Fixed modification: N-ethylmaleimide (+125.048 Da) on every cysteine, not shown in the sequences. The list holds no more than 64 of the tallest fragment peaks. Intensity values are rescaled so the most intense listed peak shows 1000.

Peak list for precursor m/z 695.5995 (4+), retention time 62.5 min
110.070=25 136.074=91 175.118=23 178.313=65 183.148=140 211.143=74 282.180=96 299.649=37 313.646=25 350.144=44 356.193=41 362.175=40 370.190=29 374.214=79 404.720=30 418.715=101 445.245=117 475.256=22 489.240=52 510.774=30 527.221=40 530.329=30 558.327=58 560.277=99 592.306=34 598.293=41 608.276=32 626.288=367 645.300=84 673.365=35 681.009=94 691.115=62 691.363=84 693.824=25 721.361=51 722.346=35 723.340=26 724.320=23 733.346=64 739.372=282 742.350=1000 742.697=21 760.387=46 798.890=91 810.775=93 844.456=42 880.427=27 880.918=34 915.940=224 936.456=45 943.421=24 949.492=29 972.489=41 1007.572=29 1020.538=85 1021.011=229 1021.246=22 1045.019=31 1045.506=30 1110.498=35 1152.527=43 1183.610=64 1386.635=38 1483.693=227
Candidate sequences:
1. SSHTNVIPIAYIPPHSSSMSIADAQR - very strong
Modifications: none; Theoretical neutral mass: 2778.3759 Da; Precursor mass error: -2.5 ppm; Share of listed intensity explained: 85%; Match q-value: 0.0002; Observed mass: 2778.369 Da; Residues the ladder does not order: S1-N5, S16-M19, A24-Q25
Annotated peaks: [(175.118, "y(1) +R"), (374.214, "y(3) +AQ"), (489.240, "y(4) +D"), (560.277, "y(5) +A"), (673.365, "y(6) +I"), (760.387, "y(7) +S"), (1152.527, "y(11)"), (645.300, "y(12)++ +H"), (1386.635, "y(13) +P"), (693.824, "y(13)++"), (1483.693, "y(14) +P"), (742.350, "y(14)++"), (798.890, "y(15)++ +I"), (880.427, "y(16)++ +Y"), (915.940, "y(17)++ +A"), (972.489, "y(18)++ +I"), (1021.011, "y(19)++ +P"), (681.009, "y(19)+++"), (527.221, "b(5)"), (626.288, "b(6) +V"), (313.646, "b(6)++"), (739.372, "b(7) +I"), (370.190, "b(7)++"), (418.715, "b(8)++ +P"), (475.256, "b(9)++ +I"), (1020.538, "b(10) +A"), (510.774, "b(10)++"), (1183.610, "b(11) +Y"), (592.306, "b(11)++"), (733.346, "y(14)-H2O++"), (608.276, "b(6)-H2O"), (721.361, "b(7)-H2O"), (722.346, "b(7)-NH3"), (936.456, "b(18)-NH3++"), (1045.019, "b(20)-H2O++"), (1045.506, "b(20)-NH3++"), (598.293, "a(6)"), (183.148, "internal IP-CO"), (211.143, "internal IP"), (282.180, "internal PIA"), (445.245, "internal PIAY"), (558.327, "internal PIAYI"), (110.070, "imm. H"), (136.074, "imm. Y")]

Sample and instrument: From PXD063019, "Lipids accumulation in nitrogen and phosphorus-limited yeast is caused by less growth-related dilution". Species listed for the study: Yarrowia lipolytica and Rhodotorula toruloides. Experimental condition: strain: IFO0880; material: cells; method: label-free data-dependent acquisition, Orbitrap Fusion Lumos. The protein sample was treated with trypsin for digestion. Fragmentation technique: HCD.